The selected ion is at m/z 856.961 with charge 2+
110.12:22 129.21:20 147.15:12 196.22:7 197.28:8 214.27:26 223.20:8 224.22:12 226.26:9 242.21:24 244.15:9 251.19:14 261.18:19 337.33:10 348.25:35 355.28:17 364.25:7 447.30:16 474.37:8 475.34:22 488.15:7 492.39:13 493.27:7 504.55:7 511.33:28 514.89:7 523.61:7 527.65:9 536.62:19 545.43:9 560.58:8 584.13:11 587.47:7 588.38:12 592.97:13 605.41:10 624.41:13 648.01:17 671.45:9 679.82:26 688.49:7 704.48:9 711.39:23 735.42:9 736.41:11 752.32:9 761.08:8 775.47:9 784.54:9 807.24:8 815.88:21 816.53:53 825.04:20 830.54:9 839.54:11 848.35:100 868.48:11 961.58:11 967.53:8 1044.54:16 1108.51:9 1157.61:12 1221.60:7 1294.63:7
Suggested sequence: QLLHLM[+15.9949]IHSLYSNK - 99%
Modified residues: oxidation on M6 | Elemental formula: C77H125N21O21S | Calculated mass: 1711.9080 Da | Intensity explained: 45% | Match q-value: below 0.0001 | Precursor neutral mass: 1711.907 Da | Residues the ladder does not order: Q1-L2, I7-H8
Assignments: 110.12 -> imm H, 129.21 -> y1-H2O+, 147.15 -> y1+, 214.27 -> a2+, 224.22 -> b2-H2O+, 242.21 -> b2+, 244.15 -> y2-NH3+, 261.18 -> y2+, 337.33 -> b3-H2O+, 348.25 -> y3+, 355.28 -> b3+, 474.37 -> b4-H2O+, 475.34 -> b4-NH3+, 492.39 -> b4+, 511.33 -> y4+, 587.47 -> b5-H2O+, 588.38 -> b5-NH3+, 605.41 -> b5+, 624.41 -> y5+, 679.82 -> y11++, 711.39 -> y6+, 735.42 -> b6-NH3+, 736.41 -> y12++, 752.32 -> b6+, 961.58 -> y8+, 1108.51 -> y9+, 1221.60 -> y10+

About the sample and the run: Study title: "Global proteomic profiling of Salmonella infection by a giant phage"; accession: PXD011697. The peptides come from proteins digested with trypsin. Instrument: Orbitrap Fusion Lumos. Fragments were measured at unit resolution, so match them within 0.5 m/z.